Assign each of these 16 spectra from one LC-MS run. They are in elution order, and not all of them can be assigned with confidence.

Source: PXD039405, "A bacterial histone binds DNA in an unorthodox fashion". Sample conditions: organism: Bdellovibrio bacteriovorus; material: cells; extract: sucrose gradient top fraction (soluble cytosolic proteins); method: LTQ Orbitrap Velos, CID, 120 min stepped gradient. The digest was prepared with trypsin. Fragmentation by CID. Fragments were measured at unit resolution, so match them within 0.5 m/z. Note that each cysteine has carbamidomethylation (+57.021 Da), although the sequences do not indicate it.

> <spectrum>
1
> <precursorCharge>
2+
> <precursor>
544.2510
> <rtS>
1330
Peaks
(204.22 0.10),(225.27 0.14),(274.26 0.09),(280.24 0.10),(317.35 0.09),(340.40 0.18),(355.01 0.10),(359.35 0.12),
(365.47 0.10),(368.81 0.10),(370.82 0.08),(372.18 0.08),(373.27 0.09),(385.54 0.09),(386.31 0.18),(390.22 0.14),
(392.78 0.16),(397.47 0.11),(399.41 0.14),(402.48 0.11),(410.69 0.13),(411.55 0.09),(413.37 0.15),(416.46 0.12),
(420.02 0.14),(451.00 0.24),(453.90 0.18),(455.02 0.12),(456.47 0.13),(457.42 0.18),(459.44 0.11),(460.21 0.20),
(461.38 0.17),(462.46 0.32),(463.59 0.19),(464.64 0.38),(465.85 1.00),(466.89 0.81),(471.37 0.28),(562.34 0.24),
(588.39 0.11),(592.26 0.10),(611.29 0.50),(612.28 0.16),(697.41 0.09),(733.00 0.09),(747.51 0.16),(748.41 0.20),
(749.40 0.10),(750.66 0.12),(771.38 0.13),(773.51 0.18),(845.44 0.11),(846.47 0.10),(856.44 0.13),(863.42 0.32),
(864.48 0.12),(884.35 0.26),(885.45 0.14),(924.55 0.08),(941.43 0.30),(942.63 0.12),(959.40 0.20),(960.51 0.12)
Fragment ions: y2 (204.22) | y3 (317.35) | y5 (592.26) | y6 (748.41) | y7 (863.42) | b2 (225.27) | b5 (611.29) | b6 (771.38) | b7 (884.35) | b8 (941.43) | y4-NH3 (460.21) | y7-H2O (845.44) | b5 13C (612.28) | y6 13C (749.40) | y7 13C (864.48) | b7 13C (885.45)
Assignment: SHDRDCLGK
Match confidence: 0.99

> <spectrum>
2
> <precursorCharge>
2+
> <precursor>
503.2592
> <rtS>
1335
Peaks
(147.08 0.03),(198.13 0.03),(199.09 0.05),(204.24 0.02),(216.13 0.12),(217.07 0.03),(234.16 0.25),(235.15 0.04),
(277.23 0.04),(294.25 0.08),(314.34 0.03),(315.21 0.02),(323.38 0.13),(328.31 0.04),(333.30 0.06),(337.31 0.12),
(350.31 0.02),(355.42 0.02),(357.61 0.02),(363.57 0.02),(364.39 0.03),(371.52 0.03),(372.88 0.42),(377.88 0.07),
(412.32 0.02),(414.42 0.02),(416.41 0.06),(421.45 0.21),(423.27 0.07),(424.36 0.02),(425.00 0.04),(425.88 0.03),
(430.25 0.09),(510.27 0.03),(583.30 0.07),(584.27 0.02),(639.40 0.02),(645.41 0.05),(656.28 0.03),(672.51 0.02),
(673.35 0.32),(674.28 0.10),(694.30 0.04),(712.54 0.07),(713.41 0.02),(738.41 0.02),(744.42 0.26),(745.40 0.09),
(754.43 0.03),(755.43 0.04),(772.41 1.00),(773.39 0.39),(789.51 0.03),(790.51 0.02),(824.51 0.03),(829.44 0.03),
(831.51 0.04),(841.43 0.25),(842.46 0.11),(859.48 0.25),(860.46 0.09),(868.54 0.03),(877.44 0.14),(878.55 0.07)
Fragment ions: y1 (147.08) | y2 (234.16) | y3 (333.30) | y5 (583.30) | y6 (712.54) | y7 (868.54) | b2 (294.25) | b3 (423.27) | b4 (510.27) | b5 (673.35) | b5++ (337.31) | b6 (772.41) | b7 (859.48) | b7++ (430.25) | y2-H2O (216.13) | y6-H2O (694.30) | b2-NH3 (277.23) | b5-NH3 (656.28) | b6-H2O (754.43) | b6-NH3 (755.43) | b7-H2O (841.43) | a6 (744.42) | b3 13C (424.36) | y5 13C (584.27) | b5 13C (674.28) | y6 13C (713.41) | b6 13C (773.39) | b7 13C (860.46)
Assignment: HRESYVSK
Match confidence: 0.99

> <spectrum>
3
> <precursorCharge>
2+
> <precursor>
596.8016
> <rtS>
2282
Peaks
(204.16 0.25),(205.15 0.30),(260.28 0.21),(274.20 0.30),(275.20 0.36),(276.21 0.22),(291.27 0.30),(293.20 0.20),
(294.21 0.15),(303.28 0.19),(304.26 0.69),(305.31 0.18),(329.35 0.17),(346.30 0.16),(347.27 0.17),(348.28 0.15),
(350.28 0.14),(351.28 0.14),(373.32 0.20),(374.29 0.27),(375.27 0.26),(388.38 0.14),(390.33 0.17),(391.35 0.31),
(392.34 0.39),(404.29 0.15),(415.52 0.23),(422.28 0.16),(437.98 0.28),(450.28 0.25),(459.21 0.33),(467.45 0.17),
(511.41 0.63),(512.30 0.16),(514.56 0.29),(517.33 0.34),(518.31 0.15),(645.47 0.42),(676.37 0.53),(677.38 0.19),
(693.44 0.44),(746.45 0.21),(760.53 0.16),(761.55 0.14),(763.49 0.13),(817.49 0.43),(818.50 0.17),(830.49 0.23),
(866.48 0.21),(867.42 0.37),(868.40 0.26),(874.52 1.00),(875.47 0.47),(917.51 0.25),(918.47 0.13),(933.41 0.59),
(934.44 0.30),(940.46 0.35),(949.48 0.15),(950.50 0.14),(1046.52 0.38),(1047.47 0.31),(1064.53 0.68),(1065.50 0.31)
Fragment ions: none
Assignment: unassigned

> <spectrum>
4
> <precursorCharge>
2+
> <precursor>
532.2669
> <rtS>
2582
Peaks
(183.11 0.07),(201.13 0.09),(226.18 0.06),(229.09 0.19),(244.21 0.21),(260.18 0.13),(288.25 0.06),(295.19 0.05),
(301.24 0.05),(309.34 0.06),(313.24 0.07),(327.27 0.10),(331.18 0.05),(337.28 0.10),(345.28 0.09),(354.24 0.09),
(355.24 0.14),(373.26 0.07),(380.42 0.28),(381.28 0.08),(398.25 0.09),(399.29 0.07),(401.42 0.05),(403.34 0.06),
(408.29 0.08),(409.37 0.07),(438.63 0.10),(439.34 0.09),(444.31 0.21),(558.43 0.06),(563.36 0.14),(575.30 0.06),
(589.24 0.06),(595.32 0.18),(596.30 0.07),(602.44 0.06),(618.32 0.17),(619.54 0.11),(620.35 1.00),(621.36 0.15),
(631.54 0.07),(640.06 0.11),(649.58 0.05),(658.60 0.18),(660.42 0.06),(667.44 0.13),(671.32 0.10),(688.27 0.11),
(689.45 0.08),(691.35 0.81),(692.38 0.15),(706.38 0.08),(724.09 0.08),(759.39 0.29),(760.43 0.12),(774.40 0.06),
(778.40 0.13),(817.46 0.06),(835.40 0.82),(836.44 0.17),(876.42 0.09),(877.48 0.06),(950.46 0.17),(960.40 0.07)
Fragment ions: y5 (563.36) | y6 (620.35) | y7 (691.35) | y8 (778.40) | y9 (835.40) | y10 (950.46) | b2 (229.09) | b4 (373.26) | b5 (444.31) | y6-H2O (602.44) | y9-H2O (817.46) | b4-H2O (355.24) | a2 (201.13) | a4 (345.28) | y6 13C (621.36) | y7 13C (692.38) | y9 13C (836.44)
Assignment: LDGSAGSSLEK
Match confidence: 0.99

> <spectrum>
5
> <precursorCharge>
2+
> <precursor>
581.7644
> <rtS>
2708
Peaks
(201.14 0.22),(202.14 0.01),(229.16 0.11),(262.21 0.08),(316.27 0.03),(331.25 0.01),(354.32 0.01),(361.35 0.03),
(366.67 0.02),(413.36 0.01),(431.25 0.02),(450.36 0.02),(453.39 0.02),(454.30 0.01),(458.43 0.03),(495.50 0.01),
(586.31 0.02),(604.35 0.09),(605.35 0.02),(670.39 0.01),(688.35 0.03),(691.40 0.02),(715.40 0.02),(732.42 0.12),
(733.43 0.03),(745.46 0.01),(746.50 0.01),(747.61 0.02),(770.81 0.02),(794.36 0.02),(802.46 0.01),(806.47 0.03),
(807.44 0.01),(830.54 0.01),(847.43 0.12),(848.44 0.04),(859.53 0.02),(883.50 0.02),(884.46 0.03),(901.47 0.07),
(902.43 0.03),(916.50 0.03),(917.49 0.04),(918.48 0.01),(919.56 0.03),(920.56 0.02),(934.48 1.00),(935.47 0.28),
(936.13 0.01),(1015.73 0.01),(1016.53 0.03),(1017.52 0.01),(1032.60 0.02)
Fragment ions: y2 (262.21) | y3 (361.35) | y5 (604.35) | y6 (732.42) | y7 (847.43) | y8 (934.48) | b2 (229.16) | b3 (316.27) | b4 (431.25) | b6 (688.35) | b8 (901.47) | b9 (1016.53) | y4-NH3 (458.43) | y6-NH3 (715.40) | y8-H2O (916.50) | y8-NH3 (917.49) | b8-NH3 (884.46) | a2 (201.14) | y5 13C (605.35) | y6 13C (733.43) | y7 13C (848.44) | b8 13C (902.43) | y8-NH3 13C (918.48) | y8 13C (935.47) | b9 13C (1017.52)
Assignment: DISDQENVDK
Match confidence: 0.99

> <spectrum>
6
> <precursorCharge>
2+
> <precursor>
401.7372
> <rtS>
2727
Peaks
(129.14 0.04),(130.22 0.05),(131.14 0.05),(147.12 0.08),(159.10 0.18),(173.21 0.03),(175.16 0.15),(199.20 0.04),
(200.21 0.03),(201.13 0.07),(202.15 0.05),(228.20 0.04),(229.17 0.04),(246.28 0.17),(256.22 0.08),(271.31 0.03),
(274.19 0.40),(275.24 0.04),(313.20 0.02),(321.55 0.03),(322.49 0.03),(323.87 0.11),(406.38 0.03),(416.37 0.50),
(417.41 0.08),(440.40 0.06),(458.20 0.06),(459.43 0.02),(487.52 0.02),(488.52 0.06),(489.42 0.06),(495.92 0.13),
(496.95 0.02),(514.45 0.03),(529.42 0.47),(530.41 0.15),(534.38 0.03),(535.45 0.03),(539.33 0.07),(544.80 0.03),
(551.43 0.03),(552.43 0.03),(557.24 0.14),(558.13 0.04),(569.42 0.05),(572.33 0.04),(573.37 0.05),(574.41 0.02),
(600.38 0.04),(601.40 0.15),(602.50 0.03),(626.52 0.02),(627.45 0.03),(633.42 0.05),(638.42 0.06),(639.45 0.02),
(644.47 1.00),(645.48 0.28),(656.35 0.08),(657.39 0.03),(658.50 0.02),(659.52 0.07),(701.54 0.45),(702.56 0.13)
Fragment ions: y1 (147.12) | y2 (246.28) | y4 (416.37) | y5 (529.42) | y6 (644.47) | y7 (701.54) | b2 (159.10) | b3 (274.19) | b5 (458.20) | b6 (557.24) | b7 (656.35) | y1-H2O (129.14) | y2-H2O (228.20) | y2-NH3 (229.17) | y6-H2O (626.52) | y6-NH3 (627.45) | b3-H2O (256.22) | b6-H2O (539.33) | b7-H2O (638.42) | y4 13C (417.41) | y5 13C (530.41) | b6 13C (558.13) | b7-H2O 13C (639.45) | y6 13C (645.48) | b7 13C (657.39) | y7 13C (702.56)
Assignment: TGDIAVVK
Match confidence: 0.99

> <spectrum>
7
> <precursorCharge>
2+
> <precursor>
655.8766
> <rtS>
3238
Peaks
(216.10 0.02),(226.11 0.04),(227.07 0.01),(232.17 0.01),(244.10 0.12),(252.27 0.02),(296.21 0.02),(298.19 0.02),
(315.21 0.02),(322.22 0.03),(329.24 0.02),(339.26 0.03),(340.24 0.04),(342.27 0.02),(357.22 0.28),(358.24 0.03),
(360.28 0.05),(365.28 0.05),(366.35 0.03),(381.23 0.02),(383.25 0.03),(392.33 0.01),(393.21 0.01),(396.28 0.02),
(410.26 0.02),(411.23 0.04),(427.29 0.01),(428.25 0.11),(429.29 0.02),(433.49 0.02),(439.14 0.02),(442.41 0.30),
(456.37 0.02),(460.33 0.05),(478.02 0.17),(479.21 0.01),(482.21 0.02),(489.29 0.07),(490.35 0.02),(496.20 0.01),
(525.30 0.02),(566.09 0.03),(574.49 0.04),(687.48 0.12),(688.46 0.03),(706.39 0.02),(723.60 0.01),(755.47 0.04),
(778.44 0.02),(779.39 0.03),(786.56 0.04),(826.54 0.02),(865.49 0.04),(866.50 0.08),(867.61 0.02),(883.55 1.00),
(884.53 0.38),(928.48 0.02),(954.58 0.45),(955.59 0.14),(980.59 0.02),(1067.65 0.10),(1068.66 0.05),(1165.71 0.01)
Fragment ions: y3 (360.28) | y4 (489.29) | y6 (687.48) | y7 (786.56) | y8 (883.55) | y8++ (442.41) | y9 (954.58) | y9++ (478.02) | y10 (1067.65) | b2 (244.10) | b3 (357.22) | b4 (428.25) | b5 (525.30) | y3-H2O (342.27) | y8-H2O (865.49) | y8-NH3 (866.50) | b2-H2O (226.11) | b3-H2O (339.26) | b3-NH3 (340.24) | b4-H2O (410.26) | b4-NH3 (411.23) | a2 (216.10) | a3 (329.24) | b3 13C (358.24) | b4 13C (429.29) | y4 13C (490.35) | y6 13C (688.46) | y8-NH3 13C (867.61) | y8 13C (884.53) | y9 13C (955.59) | y10 13C (1068.66)
Assignment: NEIAPVVVEGRK
Match confidence: 0.99

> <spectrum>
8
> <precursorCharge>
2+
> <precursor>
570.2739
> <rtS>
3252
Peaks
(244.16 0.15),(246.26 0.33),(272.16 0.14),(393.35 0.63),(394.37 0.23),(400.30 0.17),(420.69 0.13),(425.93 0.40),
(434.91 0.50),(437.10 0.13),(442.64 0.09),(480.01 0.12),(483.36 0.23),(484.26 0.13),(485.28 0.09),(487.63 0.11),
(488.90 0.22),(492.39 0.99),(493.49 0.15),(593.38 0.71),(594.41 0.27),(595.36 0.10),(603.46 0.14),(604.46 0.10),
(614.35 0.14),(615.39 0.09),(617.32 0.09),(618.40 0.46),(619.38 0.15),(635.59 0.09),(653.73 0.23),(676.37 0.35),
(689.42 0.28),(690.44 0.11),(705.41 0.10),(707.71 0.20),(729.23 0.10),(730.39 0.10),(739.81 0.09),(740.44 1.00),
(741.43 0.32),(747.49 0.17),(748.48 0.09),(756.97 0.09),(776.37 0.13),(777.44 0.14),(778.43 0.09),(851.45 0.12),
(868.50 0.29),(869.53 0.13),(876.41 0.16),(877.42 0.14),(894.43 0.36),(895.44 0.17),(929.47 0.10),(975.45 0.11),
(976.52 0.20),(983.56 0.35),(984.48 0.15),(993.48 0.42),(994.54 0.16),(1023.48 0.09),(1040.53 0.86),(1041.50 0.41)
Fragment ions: y2 (246.26) | y3 (393.35) | y5 (593.38) | y6 (740.44) | y7 (868.50) | y7++ (434.91) | y8 (983.56) | y8++ (492.39) | y9 (1040.53) | b3 (272.16) | b4 (400.30) | b6 (676.37) | b7 (747.49) | b8 (894.43) | b9 (993.48) | y7-NH3 (851.45) | y9-NH3 (1023.48) | b7-NH3 (730.39) | b8-H2O (876.41) | b9-H2O (975.45) | b9-NH3 (976.52) | a3 (244.16) | y3 13C (394.37) | y5 13C (594.41) | y6 13C (741.43) | b7 13C (748.48) | y7 13C (869.53) | b8 13C (895.44) | y8 13C (984.48) | b9 13C (994.54) | y9 13C (1041.50)
Assignment: VGDQM(+15.99)EAFVK
Match confidence: 0.99

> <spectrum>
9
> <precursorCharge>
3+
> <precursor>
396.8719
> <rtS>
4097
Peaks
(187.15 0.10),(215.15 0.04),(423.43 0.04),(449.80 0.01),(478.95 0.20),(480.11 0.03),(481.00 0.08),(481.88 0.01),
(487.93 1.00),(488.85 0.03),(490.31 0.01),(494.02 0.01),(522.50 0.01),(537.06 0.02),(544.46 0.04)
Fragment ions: y7++ (423.43) | y8++ (487.93) | b2 (215.15) | y8-H2O++ (478.95) | a2 (187.15)
Assignment: TIEAFHDLSR
Match confidence: 0.90

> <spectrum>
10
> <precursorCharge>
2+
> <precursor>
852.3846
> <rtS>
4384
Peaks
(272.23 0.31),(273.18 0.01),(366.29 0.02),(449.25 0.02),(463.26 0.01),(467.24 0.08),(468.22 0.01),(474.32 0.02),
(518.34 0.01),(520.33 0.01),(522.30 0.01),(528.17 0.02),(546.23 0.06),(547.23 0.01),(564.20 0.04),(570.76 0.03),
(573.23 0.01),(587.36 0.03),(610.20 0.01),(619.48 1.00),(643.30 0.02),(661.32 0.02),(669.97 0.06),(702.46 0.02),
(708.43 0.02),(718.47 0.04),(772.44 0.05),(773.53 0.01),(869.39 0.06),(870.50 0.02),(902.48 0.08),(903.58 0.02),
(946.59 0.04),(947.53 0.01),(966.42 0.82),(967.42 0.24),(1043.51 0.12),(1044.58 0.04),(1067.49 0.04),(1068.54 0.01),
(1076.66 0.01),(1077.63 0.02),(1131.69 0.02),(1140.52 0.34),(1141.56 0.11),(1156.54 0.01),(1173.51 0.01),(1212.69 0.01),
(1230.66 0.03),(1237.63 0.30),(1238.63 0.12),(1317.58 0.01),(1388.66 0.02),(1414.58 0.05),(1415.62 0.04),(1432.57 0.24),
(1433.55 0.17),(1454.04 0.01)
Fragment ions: y2 (272.23) | y8 (946.59) | y9 (1043.51) | y10 (1140.52) | y10++ (570.76) | y11 (1237.63) | y11++ (619.48) | y12++ (669.97) | b3 (366.29) | b4 (467.24) | b5 (564.20) | b6 (661.32) | b11 (1230.66) | b12 (1317.58) | b13 (1432.57) | y13-H2O++ (718.47) | b4-H2O (449.25) | b5-H2O (546.23) | b6-H2O (643.30) | b13-H2O (1414.58) | b4 13C (468.22) | b5-H2O 13C (547.23) | y8 13C (947.53) | y9 13C (1044.58) | y10 13C (1141.56) | y11 13C (1238.63) | b13 13C (1433.55)
Assignment: SYDTPPPPM(+15.99)EVSDPR
Match confidence: 0.99

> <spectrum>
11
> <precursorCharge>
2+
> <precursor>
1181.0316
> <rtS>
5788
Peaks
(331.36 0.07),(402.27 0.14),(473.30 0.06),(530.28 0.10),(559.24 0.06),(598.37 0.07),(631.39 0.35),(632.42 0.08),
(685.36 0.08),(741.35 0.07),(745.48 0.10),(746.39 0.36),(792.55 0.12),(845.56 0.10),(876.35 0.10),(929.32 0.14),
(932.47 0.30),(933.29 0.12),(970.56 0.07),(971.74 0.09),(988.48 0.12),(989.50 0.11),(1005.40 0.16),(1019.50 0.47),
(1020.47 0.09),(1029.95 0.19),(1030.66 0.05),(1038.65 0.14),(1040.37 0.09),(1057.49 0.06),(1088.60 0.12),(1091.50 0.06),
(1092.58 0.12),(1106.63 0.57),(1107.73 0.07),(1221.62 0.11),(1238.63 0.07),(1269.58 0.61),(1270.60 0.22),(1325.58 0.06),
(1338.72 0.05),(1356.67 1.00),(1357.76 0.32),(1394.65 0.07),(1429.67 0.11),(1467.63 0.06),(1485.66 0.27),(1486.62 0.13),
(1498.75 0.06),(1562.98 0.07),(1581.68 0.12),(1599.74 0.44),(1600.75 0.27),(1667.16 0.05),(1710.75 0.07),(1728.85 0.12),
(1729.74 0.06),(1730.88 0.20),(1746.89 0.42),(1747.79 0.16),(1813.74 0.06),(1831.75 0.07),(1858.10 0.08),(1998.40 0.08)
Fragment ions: y3 (331.36) | y4 (402.27) | y5 (473.30) | y6 (530.28) | y7 (631.39) | y8 (746.39) | y9 (845.56) | y10 (932.47) | y11 (1019.50) | y12 (1106.63) | y13 (1269.58) | y14 (1356.67) | y15 (1485.66) | y16 (1599.74) | y17 (1746.89) | y20++ (1038.65) | b7 (876.35) | b8 (1005.40) | b9 (1092.58) | b12 (1429.67) | b15 (1730.88) | b16 (1831.75) | y12-H2O (1088.60) | y14-H2O (1338.72) | y15-H2O (1467.63) | y16-H2O (1581.68) | y17-H2O (1728.85) | b5-NH3 (598.37) | b6-NH3 (745.48) | b8-NH3 (988.48) | b10-NH3 (1238.63) | b11-NH3 (1325.58) | b13-H2O (1498.75) | b16-H2O (1813.74) | y7 13C (632.42) | y10 13C (933.29) | y11 13C (1020.47) | y12 13C (1107.73) | y13 13C (1270.60) | y14 13C (1357.76) | y15 13C (1486.62) | y16 13C (1600.75) | y17 13C (1747.79)
Assignment: WVSNQFNESYSSSVDTGAAPSK
Match confidence: 0.99

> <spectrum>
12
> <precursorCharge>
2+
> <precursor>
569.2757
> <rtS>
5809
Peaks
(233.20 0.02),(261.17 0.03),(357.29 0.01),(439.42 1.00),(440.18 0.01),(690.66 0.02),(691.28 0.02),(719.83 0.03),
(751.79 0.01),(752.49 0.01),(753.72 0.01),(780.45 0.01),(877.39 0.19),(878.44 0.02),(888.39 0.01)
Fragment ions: y7++ (439.42) | a2 (233.20) | y7 or b7 (877.39)
Assignment: IFPCMDINK
Match confidence: 0.90

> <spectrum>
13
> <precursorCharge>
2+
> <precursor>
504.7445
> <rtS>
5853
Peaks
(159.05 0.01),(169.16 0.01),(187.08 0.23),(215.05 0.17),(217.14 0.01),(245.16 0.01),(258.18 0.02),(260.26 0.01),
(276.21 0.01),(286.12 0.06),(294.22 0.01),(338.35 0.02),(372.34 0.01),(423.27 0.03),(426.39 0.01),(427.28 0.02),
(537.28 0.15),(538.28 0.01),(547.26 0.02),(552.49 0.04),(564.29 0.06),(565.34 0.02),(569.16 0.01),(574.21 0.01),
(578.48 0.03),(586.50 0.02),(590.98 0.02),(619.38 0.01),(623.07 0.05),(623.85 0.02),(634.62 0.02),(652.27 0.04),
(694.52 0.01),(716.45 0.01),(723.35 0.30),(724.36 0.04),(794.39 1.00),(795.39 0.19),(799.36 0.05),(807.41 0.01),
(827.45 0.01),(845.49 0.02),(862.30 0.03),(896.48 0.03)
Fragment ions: y3 (423.27) | y4 (537.28) | y5 (723.35) | y6 (794.39) | b2 (215.05) | b3 (286.12) | b7 (862.30) | a2 (187.08) | y4 13C (538.28) | y5 13C (724.36) | y6 13C (795.39)
Assignment: DVAWNFEK
Match confidence: 0.99

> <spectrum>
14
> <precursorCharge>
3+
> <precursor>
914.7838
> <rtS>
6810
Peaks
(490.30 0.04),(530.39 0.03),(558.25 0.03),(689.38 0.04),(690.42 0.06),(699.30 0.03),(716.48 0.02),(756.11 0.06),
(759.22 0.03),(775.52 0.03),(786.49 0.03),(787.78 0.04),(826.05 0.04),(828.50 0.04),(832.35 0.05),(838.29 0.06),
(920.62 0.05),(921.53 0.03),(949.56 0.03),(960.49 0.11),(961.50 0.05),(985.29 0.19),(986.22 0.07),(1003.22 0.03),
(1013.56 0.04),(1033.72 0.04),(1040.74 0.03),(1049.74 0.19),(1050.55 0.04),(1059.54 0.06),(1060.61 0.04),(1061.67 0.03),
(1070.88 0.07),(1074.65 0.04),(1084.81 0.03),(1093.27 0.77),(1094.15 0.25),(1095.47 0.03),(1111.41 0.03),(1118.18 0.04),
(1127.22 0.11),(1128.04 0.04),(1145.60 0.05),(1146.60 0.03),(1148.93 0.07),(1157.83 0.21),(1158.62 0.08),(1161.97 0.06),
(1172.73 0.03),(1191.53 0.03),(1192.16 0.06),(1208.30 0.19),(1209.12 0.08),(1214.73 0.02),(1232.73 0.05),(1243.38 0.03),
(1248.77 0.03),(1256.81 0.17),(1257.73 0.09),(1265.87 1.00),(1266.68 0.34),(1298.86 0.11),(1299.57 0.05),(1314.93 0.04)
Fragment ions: y6 (689.38) | y9 (960.49) | y10 (1059.54) | y11 (1172.73) | y17++ (985.29) | y18++ (1049.74) | y19++ (1093.27) | y20++ (1157.83) | y21++ (1208.30) | y22++ (1265.87) | b5 (558.25) | b23++ (1298.86) | y22-H2O++ (1256.81) | y9 13C (961.50) | y10 13C (1060.61)
Assignment: IVDTESEETFQYQIVGVDEADVKK
Match confidence: 0.99

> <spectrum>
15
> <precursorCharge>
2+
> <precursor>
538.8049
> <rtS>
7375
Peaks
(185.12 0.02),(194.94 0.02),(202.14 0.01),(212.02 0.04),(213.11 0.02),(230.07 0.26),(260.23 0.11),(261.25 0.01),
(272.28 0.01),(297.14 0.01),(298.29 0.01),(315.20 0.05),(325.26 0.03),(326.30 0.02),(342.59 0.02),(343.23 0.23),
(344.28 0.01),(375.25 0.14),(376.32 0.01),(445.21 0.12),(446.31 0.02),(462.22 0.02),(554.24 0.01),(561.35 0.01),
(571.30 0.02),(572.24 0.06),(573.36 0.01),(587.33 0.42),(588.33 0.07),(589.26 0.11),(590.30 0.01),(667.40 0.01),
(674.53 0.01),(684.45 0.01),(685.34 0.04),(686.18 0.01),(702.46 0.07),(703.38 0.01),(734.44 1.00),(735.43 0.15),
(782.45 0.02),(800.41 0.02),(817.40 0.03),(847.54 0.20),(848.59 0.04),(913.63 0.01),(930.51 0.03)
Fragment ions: y2 (260.23) | y3 (375.25) | y5 (587.33) | y6 (734.44) | y7 (847.54) | b2 (230.07) | b3 (343.23) | b5 (589.26) | b6 (702.46) | b7 (817.40) | b8 (930.51) | b2-H2O (212.02) | b3-H2O (325.26) | b5-H2O (571.30) | b5-NH3 (572.24) | b6-NH3 (685.34) | a3 (315.20) | y3 13C (376.32) | b5-NH3 13C (573.36) | y5 13C (588.33) | b5 13C (590.30) | b6-NH3 13C (686.18) | b6 13C (703.38) | y6 13C (735.43) | y7 13C (848.59)
Assignment: DNIFVIDIK
Match confidence: 0.99

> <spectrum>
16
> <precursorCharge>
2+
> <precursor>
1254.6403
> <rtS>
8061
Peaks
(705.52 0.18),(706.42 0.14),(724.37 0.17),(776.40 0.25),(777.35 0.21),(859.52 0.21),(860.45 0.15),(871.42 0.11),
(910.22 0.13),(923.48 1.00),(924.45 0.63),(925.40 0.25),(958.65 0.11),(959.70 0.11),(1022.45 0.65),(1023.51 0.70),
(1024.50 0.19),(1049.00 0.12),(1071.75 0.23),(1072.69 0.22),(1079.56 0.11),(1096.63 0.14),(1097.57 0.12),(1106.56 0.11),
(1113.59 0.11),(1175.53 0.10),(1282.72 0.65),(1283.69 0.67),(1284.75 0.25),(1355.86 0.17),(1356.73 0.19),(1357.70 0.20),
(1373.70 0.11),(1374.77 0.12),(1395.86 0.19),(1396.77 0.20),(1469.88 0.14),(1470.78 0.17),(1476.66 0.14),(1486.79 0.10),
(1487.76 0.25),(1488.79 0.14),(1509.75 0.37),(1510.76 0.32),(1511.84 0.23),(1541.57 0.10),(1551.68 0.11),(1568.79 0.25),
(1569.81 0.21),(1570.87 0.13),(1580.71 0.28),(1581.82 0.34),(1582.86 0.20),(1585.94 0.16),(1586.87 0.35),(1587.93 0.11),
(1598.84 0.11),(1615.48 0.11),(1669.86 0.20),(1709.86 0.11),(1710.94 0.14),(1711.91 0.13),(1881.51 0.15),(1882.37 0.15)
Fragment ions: y7 (776.40) | y8 (923.48) | y9 (1022.45) | y11 (1282.72) | y12 (1395.86) | y13 (1509.75) | y14 (1580.71) | y15 (1709.86) | b10 (1113.59) | b12 (1373.70) | b13 (1486.79) | b14 (1585.94) | b12-NH3 (1356.73) | b14-NH3 (1568.79) | y8 13C (924.45) | b12-NH3 13C (1357.70) | b12 13C (1374.77) | y12 13C (1396.77) | y13 13C (1510.76) | b14-NH3 13C (1569.81) | y15 13C (1710.94)
Assignment: LWITNGNEANIFIVFANM(+15.99)APEK
Match confidence: 0.99